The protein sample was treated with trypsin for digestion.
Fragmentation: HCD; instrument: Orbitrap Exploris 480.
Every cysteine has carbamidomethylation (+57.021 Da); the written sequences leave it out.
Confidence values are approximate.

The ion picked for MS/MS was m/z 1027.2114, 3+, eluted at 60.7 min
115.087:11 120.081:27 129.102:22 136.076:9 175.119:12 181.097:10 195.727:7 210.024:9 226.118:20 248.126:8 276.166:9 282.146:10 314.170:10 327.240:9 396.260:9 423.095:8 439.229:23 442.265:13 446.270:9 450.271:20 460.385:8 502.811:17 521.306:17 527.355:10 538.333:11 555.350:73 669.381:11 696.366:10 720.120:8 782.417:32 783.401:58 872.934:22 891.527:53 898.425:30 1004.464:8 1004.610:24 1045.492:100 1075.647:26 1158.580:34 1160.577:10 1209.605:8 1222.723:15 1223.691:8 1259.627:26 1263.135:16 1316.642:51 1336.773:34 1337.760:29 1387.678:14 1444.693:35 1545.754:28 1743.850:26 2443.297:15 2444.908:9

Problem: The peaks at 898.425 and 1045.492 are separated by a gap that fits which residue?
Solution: That is a gap of 147.067, so it matches phenylalanine (F) (residue mass 147.068).

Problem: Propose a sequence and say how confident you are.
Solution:
  KVVDIPPAAIAFNPTTGAGTIFDSGTVYTR (0.99)

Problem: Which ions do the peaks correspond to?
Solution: 1045.492 (y(9)), 555.350 (b(5)), 783.401 (y(7)), 891.527 (b(9)), 1316.642 (y(12)), 1444.693 (y(14)), 1158.580 (y(10)), 1336.773 (b(13)), 898.425 (y(8)), 1545.754 (y(15)), 120.081 (immonium F), 1259.627 (y(11)), 1075.647 (b(11)), 1743.850 (y(17)), 1004.610 (b(10)), 439.229 (y(3)), 450.271 (int. PPAAI), 502.811 (b(10)^2+), 521.306 (int. PPAAIA), 1263.135 (y(25)^2+), 1222.723 (b(12)), 1387.678 (y(13)), 442.265 (b(4)), 175.119 (y(1)), 538.333 (b(11)^2+), 696.366 (y(6)), 314.170 (int. VVD), 527.355 (a(5)), 446.270 (b(9)^2+), 327.240 (b(3)), 276.166 (y(2)), 136.076 (immonium Y)

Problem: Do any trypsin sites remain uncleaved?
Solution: 1, on the C-terminal side of K1.

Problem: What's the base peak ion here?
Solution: mz=1045.492; ion=y(9); description=the last 9 residues (FDSGTVYTR), charge 1+

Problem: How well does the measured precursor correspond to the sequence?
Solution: The deviation from the calculated m/z of 1027.2081 is +3.2 ppm.